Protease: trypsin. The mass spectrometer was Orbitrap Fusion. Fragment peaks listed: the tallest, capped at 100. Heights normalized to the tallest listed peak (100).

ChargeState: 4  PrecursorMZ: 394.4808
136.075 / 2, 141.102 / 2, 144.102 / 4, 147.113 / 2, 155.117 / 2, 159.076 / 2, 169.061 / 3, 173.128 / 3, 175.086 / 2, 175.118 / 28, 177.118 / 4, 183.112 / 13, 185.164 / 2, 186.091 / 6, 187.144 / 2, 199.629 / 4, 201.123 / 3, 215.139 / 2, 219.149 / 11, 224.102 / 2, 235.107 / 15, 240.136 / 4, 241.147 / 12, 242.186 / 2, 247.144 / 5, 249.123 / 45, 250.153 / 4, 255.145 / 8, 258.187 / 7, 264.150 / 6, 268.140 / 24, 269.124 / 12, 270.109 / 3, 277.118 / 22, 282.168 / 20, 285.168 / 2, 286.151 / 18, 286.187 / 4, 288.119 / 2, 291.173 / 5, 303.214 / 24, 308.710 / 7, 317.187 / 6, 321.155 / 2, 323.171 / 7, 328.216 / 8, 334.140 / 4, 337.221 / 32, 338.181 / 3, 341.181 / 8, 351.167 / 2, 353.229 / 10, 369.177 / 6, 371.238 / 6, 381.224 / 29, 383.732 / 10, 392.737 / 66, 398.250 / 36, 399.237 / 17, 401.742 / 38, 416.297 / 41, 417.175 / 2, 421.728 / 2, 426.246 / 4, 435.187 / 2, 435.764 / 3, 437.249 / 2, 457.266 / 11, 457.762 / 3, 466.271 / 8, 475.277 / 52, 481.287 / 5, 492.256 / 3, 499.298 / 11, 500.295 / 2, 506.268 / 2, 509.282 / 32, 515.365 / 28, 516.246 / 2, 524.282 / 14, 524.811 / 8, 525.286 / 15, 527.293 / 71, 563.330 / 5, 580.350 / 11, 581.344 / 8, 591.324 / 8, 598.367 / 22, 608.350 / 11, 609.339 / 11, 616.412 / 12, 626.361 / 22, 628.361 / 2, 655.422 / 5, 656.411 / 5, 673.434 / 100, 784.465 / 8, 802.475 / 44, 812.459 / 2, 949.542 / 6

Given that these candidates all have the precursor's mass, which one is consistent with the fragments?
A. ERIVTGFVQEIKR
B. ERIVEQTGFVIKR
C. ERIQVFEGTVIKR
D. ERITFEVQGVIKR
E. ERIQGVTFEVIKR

C; ERIQVFEGTVIKR.

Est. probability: 99%
Assigned peaks: y6 673.434, b4 527.293, y7-18(2+) 392.737, y8(2+) 475.277, int FE-28 249.123, y7 802.475, y3 416.297, y7(2+) 401.742, int RIQ 398.250, y6(2+) 337.221, b4-18 509.282, b3-18 381.224, y1 175.118, y4 515.365, y2 303.214, b2-18 268.140, a5 598.367, int FE 277.118, b5 626.361, b2 286.151, b3 399.237, int TV-18 183.112, y5 616.412, b2-17 269.124, int VF-28 219.149, b5-18 608.350, b5-17 609.339, a4 499.298, y6-18(2+) 328.216, y8-18(2+) 466.271, y7-18 784.465, y9(2+) 524.811, b4-18(2+) 255.145, y4(2+) 258.187, y5(2+) 308.710, b4(2+) 264.150, y8(3+) 317.187, a3 371.238, y8 949.542, y6-17 656.411, int VF 247.144, y6-18 655.422, int FEG 334.140, y2-17 286.187, int EGT-18 270.109, int TV-28 173.128, int TV 201.123, int GT 159.076, int EGT 288.119, int FEGT 435.187, int IK 242.186